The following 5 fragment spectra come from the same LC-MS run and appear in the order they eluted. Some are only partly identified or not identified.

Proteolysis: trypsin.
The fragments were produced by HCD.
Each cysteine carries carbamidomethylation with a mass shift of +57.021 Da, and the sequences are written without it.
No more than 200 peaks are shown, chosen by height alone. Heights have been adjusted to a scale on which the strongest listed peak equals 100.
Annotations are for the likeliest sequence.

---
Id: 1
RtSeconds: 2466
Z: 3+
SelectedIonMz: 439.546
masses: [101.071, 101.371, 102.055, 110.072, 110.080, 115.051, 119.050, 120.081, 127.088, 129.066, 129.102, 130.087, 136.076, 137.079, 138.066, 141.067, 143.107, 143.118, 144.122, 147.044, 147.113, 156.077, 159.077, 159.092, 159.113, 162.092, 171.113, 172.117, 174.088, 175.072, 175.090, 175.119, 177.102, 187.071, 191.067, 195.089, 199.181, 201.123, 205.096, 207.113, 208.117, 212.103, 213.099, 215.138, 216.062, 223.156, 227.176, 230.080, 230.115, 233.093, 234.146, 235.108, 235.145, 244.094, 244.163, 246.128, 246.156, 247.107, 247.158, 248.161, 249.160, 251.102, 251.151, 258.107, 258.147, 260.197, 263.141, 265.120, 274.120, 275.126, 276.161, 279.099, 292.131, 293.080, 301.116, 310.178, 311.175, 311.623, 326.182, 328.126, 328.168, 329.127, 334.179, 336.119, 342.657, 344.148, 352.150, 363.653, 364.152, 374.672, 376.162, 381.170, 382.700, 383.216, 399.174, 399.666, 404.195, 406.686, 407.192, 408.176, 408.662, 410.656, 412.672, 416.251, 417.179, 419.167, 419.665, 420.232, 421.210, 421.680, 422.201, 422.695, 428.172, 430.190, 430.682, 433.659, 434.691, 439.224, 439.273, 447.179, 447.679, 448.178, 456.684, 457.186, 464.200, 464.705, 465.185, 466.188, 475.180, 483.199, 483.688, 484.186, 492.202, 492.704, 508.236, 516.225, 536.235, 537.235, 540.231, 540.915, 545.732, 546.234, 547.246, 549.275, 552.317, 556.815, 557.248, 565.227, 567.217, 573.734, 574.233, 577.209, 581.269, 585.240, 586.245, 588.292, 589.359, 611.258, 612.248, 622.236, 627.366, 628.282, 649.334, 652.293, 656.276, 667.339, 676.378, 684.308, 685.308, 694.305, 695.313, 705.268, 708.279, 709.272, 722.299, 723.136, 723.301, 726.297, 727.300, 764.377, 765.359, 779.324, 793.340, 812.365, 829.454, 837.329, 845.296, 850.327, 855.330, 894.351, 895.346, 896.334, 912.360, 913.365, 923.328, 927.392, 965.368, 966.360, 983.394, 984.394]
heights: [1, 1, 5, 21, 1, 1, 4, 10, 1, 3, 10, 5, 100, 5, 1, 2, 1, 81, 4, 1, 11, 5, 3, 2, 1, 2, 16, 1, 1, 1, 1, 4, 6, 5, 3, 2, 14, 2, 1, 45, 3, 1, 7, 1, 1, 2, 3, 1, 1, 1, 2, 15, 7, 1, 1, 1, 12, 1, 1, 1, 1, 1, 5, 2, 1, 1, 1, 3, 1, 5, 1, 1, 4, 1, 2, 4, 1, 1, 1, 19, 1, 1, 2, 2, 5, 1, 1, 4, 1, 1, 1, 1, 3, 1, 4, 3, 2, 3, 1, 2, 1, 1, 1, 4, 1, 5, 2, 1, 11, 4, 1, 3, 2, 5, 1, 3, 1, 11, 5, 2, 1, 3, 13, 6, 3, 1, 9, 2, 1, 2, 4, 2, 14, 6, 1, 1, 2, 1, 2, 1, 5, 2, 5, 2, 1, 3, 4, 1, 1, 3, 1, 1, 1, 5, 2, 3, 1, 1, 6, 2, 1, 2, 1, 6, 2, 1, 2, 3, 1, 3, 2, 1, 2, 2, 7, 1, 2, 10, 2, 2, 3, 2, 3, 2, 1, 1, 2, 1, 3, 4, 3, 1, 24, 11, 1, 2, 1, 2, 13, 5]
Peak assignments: 175.119 = y1 | 246.156 = y2 | 547.246 = y5 | 684.308 = y6 | 342.657 = y6^2+ | 812.365 = y8 | 406.686 = y8^2+ | 927.392 = y9 | 464.200 = y9^2+ | 545.732 = y10^2+ | 227.176 = b2 | 265.120 = y5-18^2+ | 199.181 = a2 | 244.094 = int. DGA | 336.119 = int. YDG | 102.055 = imm. E | 110.072 = imm. H | 136.076 = imm. Y | 137.079 = imm. Y 13C | 247.158 = y2 13C | 464.705 = y9^2+ 13C | 546.234 = y10^2+ 13C | 685.308 = y6 13C
Best match: IIYDGAHGEDAR (confidence 80%)

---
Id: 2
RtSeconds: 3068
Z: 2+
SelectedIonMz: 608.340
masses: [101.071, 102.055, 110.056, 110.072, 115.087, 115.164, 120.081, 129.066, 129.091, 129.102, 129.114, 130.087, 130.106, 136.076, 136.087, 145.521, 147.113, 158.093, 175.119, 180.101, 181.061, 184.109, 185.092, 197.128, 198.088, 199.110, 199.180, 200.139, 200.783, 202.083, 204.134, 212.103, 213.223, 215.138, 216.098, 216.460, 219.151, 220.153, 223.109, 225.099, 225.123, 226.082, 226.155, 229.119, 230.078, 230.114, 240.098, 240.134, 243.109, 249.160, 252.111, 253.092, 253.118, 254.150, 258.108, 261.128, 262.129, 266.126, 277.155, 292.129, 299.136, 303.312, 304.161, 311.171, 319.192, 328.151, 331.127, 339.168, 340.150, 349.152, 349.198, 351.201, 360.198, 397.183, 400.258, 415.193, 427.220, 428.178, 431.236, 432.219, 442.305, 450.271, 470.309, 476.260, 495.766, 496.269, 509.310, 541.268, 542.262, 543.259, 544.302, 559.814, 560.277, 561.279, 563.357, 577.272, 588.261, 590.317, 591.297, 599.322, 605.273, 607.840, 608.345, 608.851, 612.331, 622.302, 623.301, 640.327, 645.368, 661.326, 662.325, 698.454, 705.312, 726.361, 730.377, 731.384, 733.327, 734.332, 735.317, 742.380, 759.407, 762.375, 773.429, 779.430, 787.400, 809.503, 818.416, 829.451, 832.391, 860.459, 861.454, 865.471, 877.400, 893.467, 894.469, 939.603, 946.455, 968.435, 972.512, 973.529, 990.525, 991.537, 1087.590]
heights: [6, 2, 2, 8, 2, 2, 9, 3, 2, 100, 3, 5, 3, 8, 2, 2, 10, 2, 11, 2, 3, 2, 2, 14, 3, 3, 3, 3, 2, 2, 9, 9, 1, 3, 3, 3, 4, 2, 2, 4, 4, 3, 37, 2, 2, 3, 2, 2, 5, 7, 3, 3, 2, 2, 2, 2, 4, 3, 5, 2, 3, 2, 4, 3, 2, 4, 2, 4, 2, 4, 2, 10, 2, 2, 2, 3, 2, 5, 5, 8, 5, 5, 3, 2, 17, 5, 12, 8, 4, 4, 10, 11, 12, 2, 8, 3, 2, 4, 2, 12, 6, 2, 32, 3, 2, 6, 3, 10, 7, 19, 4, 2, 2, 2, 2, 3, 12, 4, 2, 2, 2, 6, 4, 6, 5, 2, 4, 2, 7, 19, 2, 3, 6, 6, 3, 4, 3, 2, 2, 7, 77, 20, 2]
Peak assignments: 147.113 = y1 | 204.134 = y2 | 351.201 = y3 | 450.271 = y4 | 563.357 = y5 | 779.430 = y7 | 893.467 = y8 | 990.525 = y9 | 495.766 = y9^2+ | 559.814 = y10^2+ | 226.155 = b2 | 865.471 = b8 | 129.102 = y1-18 | 130.087 = y1-17 | 972.512 = y9-18 | 608.345 = p^2+ | 299.136 = int. PNS | 331.127 = int. NSE | 428.178 = int. PNSE | 640.327 = int. PNSELV | 102.055 = imm. E | 120.081 = imm. F | 130.106 = y1-18 13C | 496.269 = y9^2+ 13C | 608.851 = p^2+ 13C | 894.469 = y8 13C | 991.537 = y9 13C
Best match: PKPNSELVFGK (confidence 99%)
Theoretical neutral mass: 1214.6659 Da | Cleavages seen: 9 of 10 | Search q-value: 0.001

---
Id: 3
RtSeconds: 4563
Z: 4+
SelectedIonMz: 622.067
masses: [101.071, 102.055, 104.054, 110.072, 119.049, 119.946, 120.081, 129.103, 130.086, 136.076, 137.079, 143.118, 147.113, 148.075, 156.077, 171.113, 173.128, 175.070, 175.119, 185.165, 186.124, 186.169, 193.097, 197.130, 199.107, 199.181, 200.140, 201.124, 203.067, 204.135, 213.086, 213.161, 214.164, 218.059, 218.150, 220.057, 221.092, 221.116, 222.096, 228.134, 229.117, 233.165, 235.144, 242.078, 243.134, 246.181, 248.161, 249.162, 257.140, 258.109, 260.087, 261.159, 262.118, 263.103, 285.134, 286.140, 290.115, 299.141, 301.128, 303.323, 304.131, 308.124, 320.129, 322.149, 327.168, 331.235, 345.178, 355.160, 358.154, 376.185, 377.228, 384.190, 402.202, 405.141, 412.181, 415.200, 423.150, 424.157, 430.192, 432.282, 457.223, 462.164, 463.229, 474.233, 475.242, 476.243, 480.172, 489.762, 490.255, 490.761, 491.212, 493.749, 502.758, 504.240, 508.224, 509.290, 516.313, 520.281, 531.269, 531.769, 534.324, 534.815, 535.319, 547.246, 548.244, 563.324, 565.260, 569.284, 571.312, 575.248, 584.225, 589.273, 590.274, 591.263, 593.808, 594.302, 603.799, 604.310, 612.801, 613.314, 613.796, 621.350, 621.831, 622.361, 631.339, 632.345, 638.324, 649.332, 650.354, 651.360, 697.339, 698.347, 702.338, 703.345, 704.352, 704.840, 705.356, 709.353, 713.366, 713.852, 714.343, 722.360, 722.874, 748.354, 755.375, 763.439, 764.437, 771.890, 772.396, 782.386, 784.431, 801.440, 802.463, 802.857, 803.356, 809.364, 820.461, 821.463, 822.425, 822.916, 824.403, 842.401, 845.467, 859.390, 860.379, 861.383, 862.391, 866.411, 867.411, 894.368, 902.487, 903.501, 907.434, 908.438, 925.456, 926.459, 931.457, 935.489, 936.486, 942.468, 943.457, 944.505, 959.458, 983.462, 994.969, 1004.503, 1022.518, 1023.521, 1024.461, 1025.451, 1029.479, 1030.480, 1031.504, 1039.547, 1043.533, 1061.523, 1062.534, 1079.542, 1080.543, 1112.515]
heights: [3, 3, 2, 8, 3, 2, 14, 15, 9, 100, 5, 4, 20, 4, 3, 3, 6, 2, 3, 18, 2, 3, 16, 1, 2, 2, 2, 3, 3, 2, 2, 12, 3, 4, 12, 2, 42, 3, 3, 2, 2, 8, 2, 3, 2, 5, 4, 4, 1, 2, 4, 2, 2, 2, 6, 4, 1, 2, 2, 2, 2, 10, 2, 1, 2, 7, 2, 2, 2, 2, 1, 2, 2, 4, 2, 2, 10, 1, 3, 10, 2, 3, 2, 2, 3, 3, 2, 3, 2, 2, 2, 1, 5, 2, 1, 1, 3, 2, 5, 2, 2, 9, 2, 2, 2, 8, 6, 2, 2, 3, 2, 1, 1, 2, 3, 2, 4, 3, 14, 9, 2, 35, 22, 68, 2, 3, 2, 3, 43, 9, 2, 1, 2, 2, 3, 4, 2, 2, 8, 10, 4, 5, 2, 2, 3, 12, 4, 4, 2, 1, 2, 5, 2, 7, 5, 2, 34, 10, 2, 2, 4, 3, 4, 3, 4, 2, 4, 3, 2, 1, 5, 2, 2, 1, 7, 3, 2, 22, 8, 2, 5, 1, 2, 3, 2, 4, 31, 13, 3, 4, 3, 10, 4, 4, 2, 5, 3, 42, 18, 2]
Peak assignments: 147.113 = y1 | 246.181 = y2 | 173.128 = y3^2+ | 516.313 = y5 | 631.339 = y6 | 801.440 = y8 | 902.487 = y9 | 1039.547 = y10 | 520.281 = y10^2+ | 593.808 = y11^2+ | 722.360 = y13^2+ | 771.890 = y14^2+ | 822.425 = y15^2+ | 994.969 = y20^2+ | 709.353 = y21^3+ | 213.161 = b2 | 755.375 = b8 | 842.401 = b9 | 943.457 = b10 | 714.343 = b21^3+ | 129.103 = y1-18 | 130.086 = y1-17 | 784.431 = y8-17 | 1022.518 = y10-17 | 649.332 = y12-18^2+ | 713.366 = y13-18^2+ | 713.852 = y13-17^2+ | 824.403 = b9-18 | 925.456 = b10-18 | 463.229 = b10-18^2+ | 862.391 = b17-18^2+ | 185.165 = a2 | 286.140 = int. GID | 504.240 = int. VQEF | 101.071 = imm. Q | 102.055 = imm. E | 110.072 = imm. H | 120.081 = imm. F | 186.169 = a2 13C | 214.164 = b2 13C | 772.396 = y14^2+ 13C | 926.459 = b10-18 13C | 1023.521 = y10-17 13C
Best match: LVFHGGSGSTVQEFHTGIDNGVVK (confidence 99%)
Theoretical neutral mass: 2484.2397 Da | Cleavages seen: 16 of 23 | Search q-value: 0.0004

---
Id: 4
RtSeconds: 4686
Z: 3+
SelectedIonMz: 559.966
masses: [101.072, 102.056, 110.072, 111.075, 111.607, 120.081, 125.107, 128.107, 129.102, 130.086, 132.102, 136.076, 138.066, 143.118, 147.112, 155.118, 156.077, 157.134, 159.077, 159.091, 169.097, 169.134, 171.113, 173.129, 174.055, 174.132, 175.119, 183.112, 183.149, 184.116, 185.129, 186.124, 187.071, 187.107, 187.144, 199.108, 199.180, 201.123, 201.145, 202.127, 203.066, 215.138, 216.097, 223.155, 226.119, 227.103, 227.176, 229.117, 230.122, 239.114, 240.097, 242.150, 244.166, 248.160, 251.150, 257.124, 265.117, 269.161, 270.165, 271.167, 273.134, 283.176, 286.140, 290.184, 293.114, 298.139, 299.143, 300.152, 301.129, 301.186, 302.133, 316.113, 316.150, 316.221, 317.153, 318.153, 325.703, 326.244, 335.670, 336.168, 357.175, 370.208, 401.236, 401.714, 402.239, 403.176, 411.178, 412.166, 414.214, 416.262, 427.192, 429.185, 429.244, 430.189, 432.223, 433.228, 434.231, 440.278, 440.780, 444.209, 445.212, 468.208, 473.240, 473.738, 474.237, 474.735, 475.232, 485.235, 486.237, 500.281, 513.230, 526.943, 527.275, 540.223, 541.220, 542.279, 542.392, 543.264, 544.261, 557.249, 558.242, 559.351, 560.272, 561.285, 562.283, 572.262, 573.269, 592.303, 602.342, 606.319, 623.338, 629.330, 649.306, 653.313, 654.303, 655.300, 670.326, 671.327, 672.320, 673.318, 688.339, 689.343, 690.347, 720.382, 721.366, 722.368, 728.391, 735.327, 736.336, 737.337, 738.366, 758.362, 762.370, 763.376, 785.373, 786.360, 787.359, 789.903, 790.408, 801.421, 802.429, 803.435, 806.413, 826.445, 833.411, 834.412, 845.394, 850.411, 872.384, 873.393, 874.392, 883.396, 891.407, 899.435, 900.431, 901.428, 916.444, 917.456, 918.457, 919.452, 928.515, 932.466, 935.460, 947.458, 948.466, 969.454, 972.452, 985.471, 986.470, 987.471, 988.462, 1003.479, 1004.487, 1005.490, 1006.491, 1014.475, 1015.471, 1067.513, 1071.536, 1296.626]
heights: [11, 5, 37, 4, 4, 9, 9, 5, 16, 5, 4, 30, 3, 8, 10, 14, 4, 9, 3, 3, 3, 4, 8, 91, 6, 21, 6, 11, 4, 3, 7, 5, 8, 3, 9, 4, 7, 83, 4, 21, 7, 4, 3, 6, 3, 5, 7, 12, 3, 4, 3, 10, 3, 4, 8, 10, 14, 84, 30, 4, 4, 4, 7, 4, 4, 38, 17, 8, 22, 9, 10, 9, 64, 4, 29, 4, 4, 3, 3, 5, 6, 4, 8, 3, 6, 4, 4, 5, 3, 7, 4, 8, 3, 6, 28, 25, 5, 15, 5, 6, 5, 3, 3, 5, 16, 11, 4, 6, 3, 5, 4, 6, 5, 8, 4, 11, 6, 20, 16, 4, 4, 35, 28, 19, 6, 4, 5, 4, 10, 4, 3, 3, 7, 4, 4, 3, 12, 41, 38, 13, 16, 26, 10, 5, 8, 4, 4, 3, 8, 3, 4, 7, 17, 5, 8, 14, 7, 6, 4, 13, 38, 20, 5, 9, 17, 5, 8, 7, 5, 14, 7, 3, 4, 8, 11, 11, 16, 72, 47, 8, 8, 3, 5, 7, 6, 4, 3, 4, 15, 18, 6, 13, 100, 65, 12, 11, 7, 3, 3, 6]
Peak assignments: 147.112 = y1 | 248.160 = y2 | 623.338 = y5 | 738.366 = y6 | 901.428 = y7 | 972.452 = y8 | 1071.536 = y9 | 1296.626 = y11 | 789.903 = y14^2+ | 526.943 = y14^3+ | 129.102 = y1-18 | 130.086 = y1-17 | 606.319 = y5-17 | 183.112 = b4-17^2+ | 169.134 = a2 | 101.072 = imm. Q | 120.081 = imm. F | 136.076 = imm. Y | 527.275 = y14^3+ 13C | 790.408 = y14^2+ 13C
Best match: VPGKPQVAYDFDLTK (confidence 25%)

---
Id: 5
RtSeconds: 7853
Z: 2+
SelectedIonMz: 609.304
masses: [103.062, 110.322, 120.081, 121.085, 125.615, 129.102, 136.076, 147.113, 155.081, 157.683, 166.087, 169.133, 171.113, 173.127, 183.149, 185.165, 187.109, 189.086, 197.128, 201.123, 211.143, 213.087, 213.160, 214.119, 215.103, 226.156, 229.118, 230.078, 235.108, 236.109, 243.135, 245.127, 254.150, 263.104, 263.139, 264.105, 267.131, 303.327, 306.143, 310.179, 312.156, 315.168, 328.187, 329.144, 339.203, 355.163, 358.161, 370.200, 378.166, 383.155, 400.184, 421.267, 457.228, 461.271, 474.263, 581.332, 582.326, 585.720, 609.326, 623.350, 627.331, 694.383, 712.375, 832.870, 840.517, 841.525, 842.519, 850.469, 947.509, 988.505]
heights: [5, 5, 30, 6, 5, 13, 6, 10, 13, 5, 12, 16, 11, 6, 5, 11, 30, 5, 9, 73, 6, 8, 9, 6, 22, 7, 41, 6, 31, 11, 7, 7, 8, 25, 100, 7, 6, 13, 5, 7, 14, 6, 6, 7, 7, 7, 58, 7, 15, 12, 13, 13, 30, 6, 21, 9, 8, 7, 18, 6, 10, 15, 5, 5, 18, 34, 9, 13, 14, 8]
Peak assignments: 166.087 = y1 | 263.139 = y2 | 378.166 = y3 | 229.118 = b2 | 358.161 = b3 | 457.228 = b4 | 627.331 = b6 | 245.127 = y2-18 | 201.123 = a2 | 310.179 = int. EVV-18 | 328.187 = int. EVV | 329.144 = int. VND | 400.184 = int. AVND | 120.081 = imm. F | 121.085 = imm. F 13C
Best match: DIEVVAVNDPF (confidence 99%)
Theoretical neutral mass: 1216.5976 Da | Cleavages seen: 7 of 10 | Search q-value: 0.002 | Protein's organism: Candida albicans